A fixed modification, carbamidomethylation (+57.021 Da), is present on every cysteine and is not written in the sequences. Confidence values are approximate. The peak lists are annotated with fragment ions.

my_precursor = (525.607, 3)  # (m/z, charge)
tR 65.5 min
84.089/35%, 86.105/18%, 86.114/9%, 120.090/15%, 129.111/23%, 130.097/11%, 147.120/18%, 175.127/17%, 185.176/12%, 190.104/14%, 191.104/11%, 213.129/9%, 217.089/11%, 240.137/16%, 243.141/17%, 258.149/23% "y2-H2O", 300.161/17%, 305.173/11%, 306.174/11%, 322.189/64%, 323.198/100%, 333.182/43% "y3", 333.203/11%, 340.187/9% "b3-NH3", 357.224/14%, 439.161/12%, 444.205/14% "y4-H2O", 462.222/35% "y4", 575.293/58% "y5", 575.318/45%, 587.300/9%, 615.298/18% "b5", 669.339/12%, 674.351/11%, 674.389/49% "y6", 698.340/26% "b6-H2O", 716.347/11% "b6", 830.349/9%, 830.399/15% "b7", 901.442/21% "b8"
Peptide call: KIDEETNAVLEGEK, probability 99%
Modified residues: none; Matched intensity: 37%; Cleavages seen: 7 of 13; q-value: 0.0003; Measured neutral mass: 1573.799 Da; Order not shown by the fragments: K1-E5, G12-K14

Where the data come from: Recorded for this sample: organism: Helicobacter pylori. Proteolysis was carried out with trypsin.